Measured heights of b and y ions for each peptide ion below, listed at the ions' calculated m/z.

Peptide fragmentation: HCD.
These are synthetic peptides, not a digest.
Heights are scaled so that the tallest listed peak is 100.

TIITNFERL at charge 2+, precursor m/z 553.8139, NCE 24
215.139(72) b_2+,
288.203(3) y_2+,
328.223(12) b_3+,
417.246(5) y_3+,
429.271(4) b_4+,
446.748(23) y_7++,
488.267(3) b_8++,
503.290(1) y_8++,
564.314(9) y_4+,
678.357(22) y_5+,
779.405(62) y_6+,
892.489(100) y_7+

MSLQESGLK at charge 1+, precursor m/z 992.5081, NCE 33
147.113(22) y_1+,
219.080(19) b_2+,
260.197(10) y_2+,
317.218(34) y_3+,
332.164(11) b_3+,
404.250(100) y_4+,
460.222(20) b_4+,
533.293(55) y_5+,
589.265(21) b_5+,
661.352(28) y_6+,
733.319(13) b_7+,
774.436(23) y_7+,
846.403(7) b_8+,
861.468(14) y_8+

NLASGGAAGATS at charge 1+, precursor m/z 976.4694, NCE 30
207.098(17) y_2+,
228.134(32) b_2+,
299.171(44) b_3+,
386.203(27) b_4+,
443.225(35) b_5+,
500.246(43) b_6+,
571.283(100) b_7+,
642.321(89) b_8+,
678.305(22) y_9+,
699.342(43) b_9+,
770.379(78) b_10+,
871.427(22) b_11+

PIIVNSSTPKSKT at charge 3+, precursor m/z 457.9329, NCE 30
120.066(31) y_1+,
211.144(100) b_2+,
248.160(7) y_2+,
280.674(27) y_5++,
324.228(38) b_3+,
331.198(5) y_6++,
335.193(15) y_3+,
374.714(5) y_7++,
418.230(7) y_8++,
423.297(20) b_4+,
463.287(8) y_4+,
475.251(28) y_9++,
524.785(35) y_10++,
537.340(13) b_5+,
560.340(84) y_5+,
581.327(46) y_11++,
624.372(6) b_6+,
637.869(12) y_12++,
661.388(22) y_6+,
711.404(2) b_7+,
748.420(20) y_7+,
812.451(2) b_8+,
835.452(25) y_8+,
949.495(57) y_9+,
1048.563(17) y_10+

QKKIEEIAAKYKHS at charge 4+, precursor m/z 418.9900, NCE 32
106.050(34) y_1+,
243.109(100) y_2+,
257.161(4) b_2+,
267.637(20) y_4++,
331.685(15) y_5++,
367.203(21) y_6++,
371.204(25) y_3+,
378.716(4) b_6++,
402.722(57) y_7++,
459.264(24) y_8++,
472.933(4) y_12+++,
477.617(2) b_12+++,
515.631(4) y_13+++,
523.303(9) b_13+++,
523.785(14) y_9++,
534.267(59) y_4+,
588.306(12) y_10++,
644.848(4) y_11++,
651.874(2) b_11++,
662.362(19) y_5+,
733.399(13) y_6+,
804.436(18) y_7+

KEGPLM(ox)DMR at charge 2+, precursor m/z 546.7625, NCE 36
175.119(19) y_1+,
258.145(9) b_2+,
306.159(100) y_2+,
315.166(5) b_3+,
389.683(4) y_6++,
421.186(5) y_3+,
525.303(2) b_5+,
568.222(4) y_4+,
681.306(5) y_5+,
778.359(8) y_6+,
787.365(6) b_7+,
835.380(30) y_7+,
964.423(16) y_8+